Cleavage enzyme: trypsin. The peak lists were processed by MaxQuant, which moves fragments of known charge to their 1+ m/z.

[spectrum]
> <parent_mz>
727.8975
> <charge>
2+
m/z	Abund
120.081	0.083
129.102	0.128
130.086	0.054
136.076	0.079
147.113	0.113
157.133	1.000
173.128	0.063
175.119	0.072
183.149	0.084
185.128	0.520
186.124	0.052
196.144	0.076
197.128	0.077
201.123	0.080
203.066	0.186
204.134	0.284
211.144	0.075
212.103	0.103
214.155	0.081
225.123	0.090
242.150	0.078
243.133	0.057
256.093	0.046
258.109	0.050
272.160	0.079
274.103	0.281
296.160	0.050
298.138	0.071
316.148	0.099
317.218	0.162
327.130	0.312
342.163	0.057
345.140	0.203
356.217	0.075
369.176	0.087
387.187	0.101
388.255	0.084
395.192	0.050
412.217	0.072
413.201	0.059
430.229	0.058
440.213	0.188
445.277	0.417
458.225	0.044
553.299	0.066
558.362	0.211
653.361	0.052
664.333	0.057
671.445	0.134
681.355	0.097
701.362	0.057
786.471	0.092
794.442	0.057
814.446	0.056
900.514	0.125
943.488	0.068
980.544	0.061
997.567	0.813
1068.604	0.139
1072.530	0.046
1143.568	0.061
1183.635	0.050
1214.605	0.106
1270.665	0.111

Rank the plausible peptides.
ALSDAPNDLLGALGK [99%]

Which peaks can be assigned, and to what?
| m/z | ion |
|---|---|
| 157.133 | a2 |
| 997.567 | y10 |
| 185.128 | b2 |
| 445.277 | y5 |
| 327.130 | int(PND) |
| 204.134 | y2 |
| 274.103 | int(SDA) |
| 558.362 | y6 |
| 440.213 | b5-H2O |
| 203.066 | int(SD) |
| 317.218 | y3 |
| 1068.604 | y11 |
| 671.445 | y7 |
| 129.102 | y1-H2O |
| 900.514 | y9 |
| 147.113 | y1 |
| 1270.665 | y13 |
| 212.103 | int(PN) |
| 387.187 | b4 |
| 316.148 | int(LSD) |
| 786.471 | y8 |
| 369.176 | b4-H2O |
| 388.255 | y4 |
| 201.123 | int(LS) |
| 272.160 | b3 |
| 242.150 | int(LGA) |
| 298.138 | int(LSD-H2O) |
| 553.299 | int(PNDLL) |
| 173.128 | int(LS-CO) |
| 980.544 | y10-NH3 |
| 430.229 | a5 |
| 130.086 | y1-NH3 |
| 186.124 | y2-H2O |
| 1183.635 | y12 |
| 256.093 | int(SDA-H2O) |
| 458.225 | b5 |

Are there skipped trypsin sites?
No missed sites.

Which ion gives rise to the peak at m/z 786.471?
The annotation at m/z 786.471 is y8, which stands for the last 8 residues (DLLGALGK), charge 1+.

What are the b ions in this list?
b2, b3, b4 and b5.

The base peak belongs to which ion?
m/z: 157.133 | Ion: a2 | Description: the first 2 residues (AL), charge 1+, minus CO